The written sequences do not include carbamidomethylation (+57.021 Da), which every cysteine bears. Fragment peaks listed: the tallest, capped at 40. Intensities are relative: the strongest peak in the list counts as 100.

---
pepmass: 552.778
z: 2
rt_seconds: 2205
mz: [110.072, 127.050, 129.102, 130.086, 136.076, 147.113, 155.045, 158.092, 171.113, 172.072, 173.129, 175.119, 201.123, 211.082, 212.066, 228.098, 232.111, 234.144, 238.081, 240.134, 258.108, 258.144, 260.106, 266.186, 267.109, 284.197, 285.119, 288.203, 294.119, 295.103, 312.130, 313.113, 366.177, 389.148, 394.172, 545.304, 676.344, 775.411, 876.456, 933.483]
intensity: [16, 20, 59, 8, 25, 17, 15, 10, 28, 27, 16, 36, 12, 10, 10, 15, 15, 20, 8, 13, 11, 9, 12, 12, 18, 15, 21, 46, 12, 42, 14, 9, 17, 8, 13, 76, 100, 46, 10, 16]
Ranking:
- GNGTVMGAEIR - 0.98
Mods: none; Formula: C44H77N15O16S; Theoretical neutral mass: 1103.5393 Da; Share of listed intensity explained: 57%; Bond coverage: 7 of 10; Peptide ends: one end was not made by the enzyme; Order taken from the database: G1-N2, G7-E9
Labelled peaks: 155.045 -> b2-NH3, 158.092 -> y1-NH3, 172.072 -> b2, 173.129 -> TV-CO internal, 175.119 -> y1, 201.123 -> TV internal, 211.082 -> b3-H2O, 212.066 -> b3-NH3, 240.134 -> GTV-H2O internal, 258.108 -> GAE internal, 258.144 -> GTV internal, 260.106 -> MGA internal, 288.203 -> y2, 312.130 -> b4-H2O, 313.113 -> b4-NH3, 389.148 -> MGAE internal, 545.304 -> y5, 676.344 -> y6, 775.411 -> y7, 876.456 -> y8, 933.483 -> y9

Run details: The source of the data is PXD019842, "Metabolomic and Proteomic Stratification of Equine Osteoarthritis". This one is from Equus caballus. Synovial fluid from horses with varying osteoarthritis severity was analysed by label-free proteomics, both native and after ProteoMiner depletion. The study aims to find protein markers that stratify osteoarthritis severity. Conditions of this sample: material: synovial fluid; extract: ProteoMiner depleted. Cleaved with trypsin. Data acquired on Q Exactive.